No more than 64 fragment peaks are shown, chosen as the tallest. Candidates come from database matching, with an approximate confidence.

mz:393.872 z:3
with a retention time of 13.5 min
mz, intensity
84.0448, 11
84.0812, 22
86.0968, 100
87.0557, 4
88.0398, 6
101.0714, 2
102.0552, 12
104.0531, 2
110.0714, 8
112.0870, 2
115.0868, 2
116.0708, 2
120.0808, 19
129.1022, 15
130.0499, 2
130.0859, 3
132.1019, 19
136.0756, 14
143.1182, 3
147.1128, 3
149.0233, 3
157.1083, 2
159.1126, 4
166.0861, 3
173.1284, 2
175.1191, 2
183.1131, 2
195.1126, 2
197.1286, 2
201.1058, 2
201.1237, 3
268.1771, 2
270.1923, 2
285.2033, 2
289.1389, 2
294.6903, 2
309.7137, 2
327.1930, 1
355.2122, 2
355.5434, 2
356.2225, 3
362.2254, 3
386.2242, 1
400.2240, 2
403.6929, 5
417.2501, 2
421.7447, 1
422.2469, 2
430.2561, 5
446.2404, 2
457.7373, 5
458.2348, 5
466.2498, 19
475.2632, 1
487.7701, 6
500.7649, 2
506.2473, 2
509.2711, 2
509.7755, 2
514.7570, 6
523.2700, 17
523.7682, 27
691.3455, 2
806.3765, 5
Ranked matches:
1) KRYNEDLEL - 0.95
Protein: Proteasome subunit alpha type-2 (PSMA2, P25787); Residues: 176-184; Organism: Homo sapiens; Residues the ladder does not order: K1-R2, Y3-E5, L7-E8
Fragment annotation:
- immonium E-H2O, 84.0448
- immonium K-NH3, 84.0812
- immonium L/I, 86.0968
- immonium N, 87.0557
- immonium D, 88.0398
- immonium E, 102.0552
- immonium R-NH3, 112.0870
- y1, 132.1019
- immonium Y, 136.0756
- b2-NH3, 268.1771
- b2, 285.2033
- b6++, 403.6929
- b3-H2O, 430.2561
- b5, 691.3455
- b6, 806.3765

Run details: This sample is of Homo sapiens origin. Conditions of this sample: material: kidney tumour tissue; clinical group: renal cell carcinoma; extract: HLA class I immunopeptides (W6/32 immunoprecipitation); fraction: 2. The peptides were measured without protease digestion. Tandem mass spectra were obtained on Q Exactive HF.